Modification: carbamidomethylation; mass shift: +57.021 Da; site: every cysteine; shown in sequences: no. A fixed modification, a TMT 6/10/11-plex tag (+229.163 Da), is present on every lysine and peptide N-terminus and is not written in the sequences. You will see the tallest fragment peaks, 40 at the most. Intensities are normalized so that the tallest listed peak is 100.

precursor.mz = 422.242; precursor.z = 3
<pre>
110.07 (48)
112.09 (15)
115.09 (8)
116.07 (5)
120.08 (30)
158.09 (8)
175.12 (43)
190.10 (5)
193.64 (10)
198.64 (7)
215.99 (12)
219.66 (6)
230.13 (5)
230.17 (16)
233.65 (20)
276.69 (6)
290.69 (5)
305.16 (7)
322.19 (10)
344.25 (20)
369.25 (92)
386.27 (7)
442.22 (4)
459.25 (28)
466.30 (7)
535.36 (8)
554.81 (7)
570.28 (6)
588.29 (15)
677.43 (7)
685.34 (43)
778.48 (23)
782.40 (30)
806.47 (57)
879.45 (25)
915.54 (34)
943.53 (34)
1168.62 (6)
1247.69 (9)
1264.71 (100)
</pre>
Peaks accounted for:
175.12 y1 +R
322.19 y2 +F
459.25 y3 +H
230.13 y3^2
588.29 y4 +E
685.34 y5 +P
782.40 y6 +P
879.45 y7 +P
386.27 b1 +R
193.64 b1^2
290.69 b3^2 +PP
677.43 b4 +P
806.47 b5 +E
943.53 b6 +H
158.09 y1-17
305.16 y2-17
442.22 y3-17
570.28 y4-18
466.30 b2-17
233.65 b2-17^2
778.48 a5
915.54 a6
1264.71 precursor
110.07 Imm-H
112.09 Imm-R-17
120.08 Imm-F
230.17 intact tag
Top hit: RPPPEHFR [confident]
PTMs: only the fixed ones
Molecular formula: C55[13C]4H90N17[15N]O13
Share of listed intensity explained: 77%
Bond coverage: 7 of 7
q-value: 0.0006
Protein match: RNA-binding protein 12B (RBM12B, Q8IXT5)
Residues whose order the peaks leave open: none

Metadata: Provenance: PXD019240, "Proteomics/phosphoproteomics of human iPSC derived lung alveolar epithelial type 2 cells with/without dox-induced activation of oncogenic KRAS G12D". This one is from Homo sapiens. Experimental condition: strain: iPSC line with NKX2-1 GFP and SFTPC tdTomato reporters; material: iPSC-derived alveolar epithelial type 2 cells; genotype: doxycycline-inducible KRAS G12D in AAVS1; extract: whole proteome; tmt mix: doxycycline vs vehicle. enzyme=trypsin. Mass spectrometer used: Q Exactive HF-X. Peaks come from MaxQuant's processed lists, in which most multiply charged fragments are given as 1+.